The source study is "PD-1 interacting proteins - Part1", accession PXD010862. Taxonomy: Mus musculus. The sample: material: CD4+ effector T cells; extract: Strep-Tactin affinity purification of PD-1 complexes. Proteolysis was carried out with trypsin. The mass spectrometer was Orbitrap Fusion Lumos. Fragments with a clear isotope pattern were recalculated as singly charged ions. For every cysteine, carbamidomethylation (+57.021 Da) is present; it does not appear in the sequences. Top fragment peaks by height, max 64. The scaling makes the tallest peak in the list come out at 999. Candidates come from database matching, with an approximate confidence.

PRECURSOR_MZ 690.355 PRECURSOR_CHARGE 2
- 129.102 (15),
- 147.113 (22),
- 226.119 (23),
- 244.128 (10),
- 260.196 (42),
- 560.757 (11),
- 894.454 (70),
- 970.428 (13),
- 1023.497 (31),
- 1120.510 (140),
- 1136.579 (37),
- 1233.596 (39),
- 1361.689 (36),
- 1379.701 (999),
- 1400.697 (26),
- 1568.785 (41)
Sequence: GSVLEPEGTVEIK + a sodium ion in place of a proton (+21.982 Da) (site open) (uncertain)
Peak identities: 1379.701 precursor+, 1120.510 b11+, 260.196 y2+, 1233.596 b12+, 1136.579 y10+, 1023.497 y9+, 226.119 b3-H2O+, 147.113 y1+, 129.102 y1-H2O+, 244.128 b3+